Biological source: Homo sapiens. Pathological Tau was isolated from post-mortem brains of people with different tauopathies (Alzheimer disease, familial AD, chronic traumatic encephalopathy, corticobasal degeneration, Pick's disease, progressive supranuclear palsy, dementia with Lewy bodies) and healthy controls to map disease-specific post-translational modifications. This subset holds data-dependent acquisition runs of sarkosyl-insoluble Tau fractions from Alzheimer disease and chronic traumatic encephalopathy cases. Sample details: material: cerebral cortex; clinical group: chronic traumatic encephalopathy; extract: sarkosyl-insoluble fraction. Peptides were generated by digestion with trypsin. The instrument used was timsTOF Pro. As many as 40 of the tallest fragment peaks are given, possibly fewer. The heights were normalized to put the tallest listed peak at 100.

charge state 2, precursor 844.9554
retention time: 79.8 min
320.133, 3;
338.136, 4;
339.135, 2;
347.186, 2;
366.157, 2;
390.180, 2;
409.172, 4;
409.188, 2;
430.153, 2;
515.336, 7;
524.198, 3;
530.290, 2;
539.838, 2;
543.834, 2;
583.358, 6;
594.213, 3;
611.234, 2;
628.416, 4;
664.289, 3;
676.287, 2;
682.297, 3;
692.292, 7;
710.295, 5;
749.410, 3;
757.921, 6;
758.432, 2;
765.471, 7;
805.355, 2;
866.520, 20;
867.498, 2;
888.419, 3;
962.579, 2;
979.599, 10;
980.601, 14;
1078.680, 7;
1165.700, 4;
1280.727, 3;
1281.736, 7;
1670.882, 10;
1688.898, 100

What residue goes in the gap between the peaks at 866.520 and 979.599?
With a residue mass of 113.084, leucine or isoleucine (L/I) matches the gap of 113.079.

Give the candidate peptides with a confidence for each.
SSYADSVLTHLNLLR
Reliability: confident, 99%
Alternatives: -

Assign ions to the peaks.
| m/z | ion |
|---|---|
| 1688.90 | parent |
| 866.52 | y(7) |
| 979.60 | y(8) |
| 765.47 | y(6) |
| 692.29 | b(7)-H2O |
| 515.34 | y(4) |
| 1078.68 | y(9) |
| 583.36 | y(10)++ |
| 757.92 | y(13)++ |
| 710.30 | b(7) |
| 338.14 | b(3) |
| 409.17 | b(4) |
| 628.42 | y(5) |
| 1165.70 | y(10) |
| 1280.73 | y(11) |
| 524.20 | b(5) |
| 749.41 | y(13)-NH3++ |
| 539.84 | y(9)++ |
| 611.23 | b(6) |
| 962.58 | y(8)-NH3 |

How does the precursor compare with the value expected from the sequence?
A theoretical m/z of 844.9519 puts the error at +4.1 ppm.

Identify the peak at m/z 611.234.
What appears at m/z 611.234 is b(6), namely the first 6 residues (SSYADS), charge 1+.

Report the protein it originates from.
Ectoderm-neural cortex protein 1 (ENC1, O14682), residues 26 to 40.